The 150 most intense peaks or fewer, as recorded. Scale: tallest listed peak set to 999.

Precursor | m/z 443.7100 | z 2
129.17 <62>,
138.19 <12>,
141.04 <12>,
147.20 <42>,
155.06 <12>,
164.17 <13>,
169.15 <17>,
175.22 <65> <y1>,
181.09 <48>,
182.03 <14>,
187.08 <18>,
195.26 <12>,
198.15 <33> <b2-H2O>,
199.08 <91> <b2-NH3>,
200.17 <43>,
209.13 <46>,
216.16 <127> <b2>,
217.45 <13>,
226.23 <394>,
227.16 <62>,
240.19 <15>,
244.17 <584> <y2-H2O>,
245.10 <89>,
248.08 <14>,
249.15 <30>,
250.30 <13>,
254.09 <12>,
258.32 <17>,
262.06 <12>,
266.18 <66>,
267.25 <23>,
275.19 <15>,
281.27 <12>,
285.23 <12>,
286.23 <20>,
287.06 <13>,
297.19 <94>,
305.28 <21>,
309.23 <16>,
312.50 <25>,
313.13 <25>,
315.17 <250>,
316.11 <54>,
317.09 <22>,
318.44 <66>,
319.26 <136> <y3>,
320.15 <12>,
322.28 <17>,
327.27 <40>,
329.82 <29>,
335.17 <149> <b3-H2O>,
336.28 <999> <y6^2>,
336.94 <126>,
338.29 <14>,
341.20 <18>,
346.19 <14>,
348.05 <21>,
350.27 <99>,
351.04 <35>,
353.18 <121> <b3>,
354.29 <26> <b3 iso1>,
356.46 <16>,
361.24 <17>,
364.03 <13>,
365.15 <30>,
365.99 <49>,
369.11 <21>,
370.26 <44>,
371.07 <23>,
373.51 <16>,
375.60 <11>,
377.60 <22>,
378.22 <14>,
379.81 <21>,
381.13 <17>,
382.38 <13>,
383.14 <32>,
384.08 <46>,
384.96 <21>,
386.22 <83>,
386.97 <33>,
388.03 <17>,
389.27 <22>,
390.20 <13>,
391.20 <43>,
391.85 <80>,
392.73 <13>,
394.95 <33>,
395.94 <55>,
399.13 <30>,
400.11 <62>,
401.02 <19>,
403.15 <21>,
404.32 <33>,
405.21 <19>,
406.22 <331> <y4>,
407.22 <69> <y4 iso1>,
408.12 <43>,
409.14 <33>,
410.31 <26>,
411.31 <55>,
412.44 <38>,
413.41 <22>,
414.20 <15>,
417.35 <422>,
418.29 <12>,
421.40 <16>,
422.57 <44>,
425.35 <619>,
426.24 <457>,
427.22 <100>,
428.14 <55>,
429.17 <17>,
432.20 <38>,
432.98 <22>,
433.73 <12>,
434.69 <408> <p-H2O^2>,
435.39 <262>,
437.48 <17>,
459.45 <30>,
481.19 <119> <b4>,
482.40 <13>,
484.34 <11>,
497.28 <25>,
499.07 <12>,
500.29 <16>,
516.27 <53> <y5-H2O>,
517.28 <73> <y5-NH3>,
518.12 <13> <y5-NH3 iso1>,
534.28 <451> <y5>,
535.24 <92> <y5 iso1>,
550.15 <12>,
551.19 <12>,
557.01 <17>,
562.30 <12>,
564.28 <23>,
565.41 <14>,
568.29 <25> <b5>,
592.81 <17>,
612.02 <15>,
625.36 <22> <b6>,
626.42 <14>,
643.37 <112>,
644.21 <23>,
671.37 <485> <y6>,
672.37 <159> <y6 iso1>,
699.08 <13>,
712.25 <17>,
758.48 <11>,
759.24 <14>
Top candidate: SQHQSGSR (prob. 0.99)
Elemental formula: C33H55N15O14
Theoretical neutral mass: 885.4053 Da
Error: +0.2 ppm
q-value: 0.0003
Measured neutral mass: 885.405 Da

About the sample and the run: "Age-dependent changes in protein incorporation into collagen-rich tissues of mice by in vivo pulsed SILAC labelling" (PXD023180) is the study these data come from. The sample comes from Mus musculus. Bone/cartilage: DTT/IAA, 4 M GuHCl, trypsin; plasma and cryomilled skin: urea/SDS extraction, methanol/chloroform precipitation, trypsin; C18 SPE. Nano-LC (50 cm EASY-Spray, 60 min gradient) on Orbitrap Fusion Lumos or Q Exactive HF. Conditions of this sample: treatment: pulsed SILAC heavy lysine diet. The protease used was trypsin. For these spectra the fragmentation method was CID. The fragment scans are low resolution (about ±0.5 m/z).